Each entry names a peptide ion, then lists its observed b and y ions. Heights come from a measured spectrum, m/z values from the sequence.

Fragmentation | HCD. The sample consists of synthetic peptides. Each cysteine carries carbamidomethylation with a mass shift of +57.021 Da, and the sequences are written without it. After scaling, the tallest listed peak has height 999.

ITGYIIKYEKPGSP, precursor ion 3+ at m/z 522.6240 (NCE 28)
<peaks>
116.071[40] = y1;
203.103[10] = y2;
215.139[150] = b2;
357.177[100] = y4;
435.224[60] = b4;
453.240[30] = y8++;
485.272[30] = y5;
509.782[30] = y9++;
548.308[30] = b5;
566.324[50] = y10++;
614.314[20] = y6;
647.856[40] = y11++;
676.366[719] = y12++;
726.890[999] = y13++;
777.378[90] = y7;
905.473[60] = y8;
1018.557[40] = y9
</peaks>

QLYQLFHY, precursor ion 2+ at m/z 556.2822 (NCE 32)
<peaks>
182.081[40] = y1;
242.150[150] = b2;
319.140[999] = y2;
405.213[220] = b3;
465.745[70] = b7++;
466.208[350] = y3;
579.293[410] = y4;
707.351[210] = y5;
870.414[430] = y6
</peaks>

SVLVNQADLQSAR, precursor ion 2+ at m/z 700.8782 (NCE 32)
<peaks>
175.119[60] = y1;
187.108[569] = b2;
246.156[40] = y2;
300.192[689] = b3;
333.188[120] = y3;
399.260[70] = b4;
461.247[110] = y4;
501.752[50] = y9++;
513.303[20] = b5;
551.286[20] = y10++;
574.331[220] = y5;
607.828[20] = y11++;
689.358[270] = y6;
712.399[10] = b7;
760.395[470] = y7;
888.453[290] = y8;
1002.496[999] = y9;
1101.565[340] = y10;
1214.649[120] = y11
</peaks>

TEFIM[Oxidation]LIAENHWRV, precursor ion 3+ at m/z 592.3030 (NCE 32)
<peaks>
118.086[40] = y1;
231.098[999] = b2;
274.187[120] = y2;
299.166[40] = y4++;
356.188[50] = y5++;
378.166[210] = b3;
456.228[180] = y7++;
460.267[250] = y3;
512.770[180] = y8++;
569.312[280] = y9++;
597.326[180] = y4;
642.830[709] = y10++;
699.372[290] = y11++;
711.369[210] = y5;
772.906[290] = y12++;
840.411[290] = y6;
911.448[879] = y7;
1024.532[380] = y8;
1137.616[290] = y9;
1284.652[90] = y10
</peaks>